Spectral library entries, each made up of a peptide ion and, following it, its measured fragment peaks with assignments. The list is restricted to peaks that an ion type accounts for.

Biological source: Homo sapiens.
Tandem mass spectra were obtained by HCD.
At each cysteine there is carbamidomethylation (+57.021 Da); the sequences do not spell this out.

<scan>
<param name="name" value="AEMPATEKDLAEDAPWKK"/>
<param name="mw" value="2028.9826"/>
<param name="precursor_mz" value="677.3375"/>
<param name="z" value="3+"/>
<x>129.102 130.086 141.102 147.113 159.092 169.097 173.092 201.087 252.134 256.144 257.197 270.144 275.208 284.139 300.138 315.182 332.127 399.187 412.234 461.287 483.271 527.282 558.339 629.376 642.309 744.404 765.892 849.938 873.445 944.483 1057.566 1172.593 1300.683</x>
<RelativeIntensity>42 8 13 15 3 15 55 100 4 4 3 7 17 16 3 4 3 9 17 5 4 6 28 19 5 8 3 5 10 13 7 15 6</RelativeIntensity>
<annotation>"y1-H2O" "y1-NH3" "internal-PA-CO" "y1" "imm(W)" "internal-PA" "a2" "b2" "internal-PAT-H2O" "internal-PW-CO" "y2-H2O" "internal-PAT" "y2" "internal-PW" "internal-MPA" "internal-WK" "b3" "internal-PATE" "internal-PWK" "y3" "internal-APWK" "internal-PATEK" "y4" "y5" "internal-PATEKD" "y6" "y13(2+)" "y15(2+)" "y7" "y8" "y9" "y10" "y11"</annotation>
</scan>
ID confidence: firm